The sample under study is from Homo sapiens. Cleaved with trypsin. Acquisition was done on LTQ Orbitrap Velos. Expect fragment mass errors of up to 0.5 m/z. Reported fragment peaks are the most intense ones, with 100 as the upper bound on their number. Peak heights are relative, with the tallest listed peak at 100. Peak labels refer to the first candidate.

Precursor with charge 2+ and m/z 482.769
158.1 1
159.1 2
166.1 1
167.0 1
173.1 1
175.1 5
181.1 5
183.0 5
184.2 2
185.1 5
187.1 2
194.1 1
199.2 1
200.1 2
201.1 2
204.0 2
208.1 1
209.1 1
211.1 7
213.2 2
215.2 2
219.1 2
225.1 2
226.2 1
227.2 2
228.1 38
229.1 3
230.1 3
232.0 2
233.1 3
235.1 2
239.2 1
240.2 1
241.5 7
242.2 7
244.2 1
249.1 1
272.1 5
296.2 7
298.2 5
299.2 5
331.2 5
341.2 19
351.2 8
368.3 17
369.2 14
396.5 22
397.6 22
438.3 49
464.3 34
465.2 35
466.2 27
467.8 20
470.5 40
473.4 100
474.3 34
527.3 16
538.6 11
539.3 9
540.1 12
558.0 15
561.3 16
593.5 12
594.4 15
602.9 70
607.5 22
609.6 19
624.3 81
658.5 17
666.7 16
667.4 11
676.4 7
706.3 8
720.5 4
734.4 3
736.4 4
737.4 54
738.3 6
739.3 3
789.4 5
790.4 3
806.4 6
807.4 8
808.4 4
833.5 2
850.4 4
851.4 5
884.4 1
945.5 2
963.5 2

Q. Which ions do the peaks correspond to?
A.
181.1,y1+
438.3,y4+
624.3,y5+
737.4,y6+
851.4,y7+
228.1,b2+
341.2,b3+
527.3,b4+
720.5,y6-NH3+
833.5,y7-H2O+
211.1,b2-NH3+
200.1,a2+
473.4,p-H2O++
738.3,y6+ isotope

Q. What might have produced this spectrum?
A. LNIWGEAR[+6.0201]
How sure: 0.99
Next best: none found